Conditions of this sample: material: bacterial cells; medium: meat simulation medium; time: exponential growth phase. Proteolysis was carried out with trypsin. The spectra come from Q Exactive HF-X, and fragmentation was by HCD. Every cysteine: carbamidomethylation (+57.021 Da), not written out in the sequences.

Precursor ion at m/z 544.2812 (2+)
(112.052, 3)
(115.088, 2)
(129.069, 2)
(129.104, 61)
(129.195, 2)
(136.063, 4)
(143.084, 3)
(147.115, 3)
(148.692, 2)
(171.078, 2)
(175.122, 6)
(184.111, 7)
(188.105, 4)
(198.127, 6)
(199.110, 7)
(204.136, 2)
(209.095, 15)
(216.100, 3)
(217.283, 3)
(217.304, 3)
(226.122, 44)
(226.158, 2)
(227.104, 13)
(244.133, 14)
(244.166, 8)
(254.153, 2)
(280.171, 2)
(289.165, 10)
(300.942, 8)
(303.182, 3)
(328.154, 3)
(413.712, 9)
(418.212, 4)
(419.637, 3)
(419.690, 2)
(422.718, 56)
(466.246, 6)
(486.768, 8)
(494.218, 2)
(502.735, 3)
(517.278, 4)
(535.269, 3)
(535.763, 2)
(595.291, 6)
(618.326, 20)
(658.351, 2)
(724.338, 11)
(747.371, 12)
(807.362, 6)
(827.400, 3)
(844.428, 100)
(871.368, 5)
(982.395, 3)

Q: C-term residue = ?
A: That is arginine (R).

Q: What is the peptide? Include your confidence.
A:
1) DKPETVENR (prob. 99%)

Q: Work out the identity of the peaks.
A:
175.122 → y(1)
226.122 → b(2)-H2O
226.158 → int. KP
227.104 → b(2)-NH3
244.133 → b(2)
289.165 → y(2)
328.154 → int. PET
413.712 → y(7)-H2O 2+
418.212 → y(3)
422.718 → y(7) 2+
486.768 → y(8) 2+
517.278 → y(4)
535.269 → prec-H2O 2+
535.763 → prec-NH3 2+
618.326 → y(5)
747.371 → y(6)
827.400 → y(7)-NH3
844.428 → y(7)

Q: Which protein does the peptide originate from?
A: Adenylate kinase (adk, A0AAW8RAN2, Carnobacterium divergens), residues 164 to 172; number of other genes with the same peptide: 2.

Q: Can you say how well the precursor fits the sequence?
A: +15.9 ppm, based on a calculated m/z of 544.2726.